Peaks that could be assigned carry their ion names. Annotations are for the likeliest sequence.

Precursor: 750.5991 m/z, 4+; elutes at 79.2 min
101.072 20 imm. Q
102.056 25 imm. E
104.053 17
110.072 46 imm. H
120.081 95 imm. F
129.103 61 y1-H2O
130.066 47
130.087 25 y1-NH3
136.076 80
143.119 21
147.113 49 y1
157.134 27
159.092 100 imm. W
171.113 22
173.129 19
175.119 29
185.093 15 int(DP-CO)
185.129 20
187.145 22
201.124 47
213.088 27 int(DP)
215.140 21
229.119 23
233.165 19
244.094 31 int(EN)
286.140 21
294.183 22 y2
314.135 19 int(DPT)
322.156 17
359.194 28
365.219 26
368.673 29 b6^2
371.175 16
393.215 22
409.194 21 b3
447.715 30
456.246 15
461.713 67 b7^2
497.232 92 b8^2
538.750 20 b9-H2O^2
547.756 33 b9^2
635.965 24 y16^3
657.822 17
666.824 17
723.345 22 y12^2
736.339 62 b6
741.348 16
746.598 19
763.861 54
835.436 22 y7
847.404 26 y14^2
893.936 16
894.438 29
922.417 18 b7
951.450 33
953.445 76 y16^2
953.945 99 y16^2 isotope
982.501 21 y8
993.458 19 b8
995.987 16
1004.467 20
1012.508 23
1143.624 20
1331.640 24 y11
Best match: HRDPTEWATPDTFNPDHFLENGQFK (prob. 99%)
Mods: none | Molecular formula: C135H187N37O42 | Calculated mass: 2998.3634 Da | Mass error: +1.3 ppm | Cleavages seen: 12 of 24 | Order not shown by the fragments: H1-D3, P4-E6, P10-D11, T12-F13, P15-H17, L19-Q23

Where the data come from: The material is from Homo sapiens. Sample conditions: material: bladder tissue; method: LC-MS/MS, Q Exactive HF. Peptide fragmentation: HCD.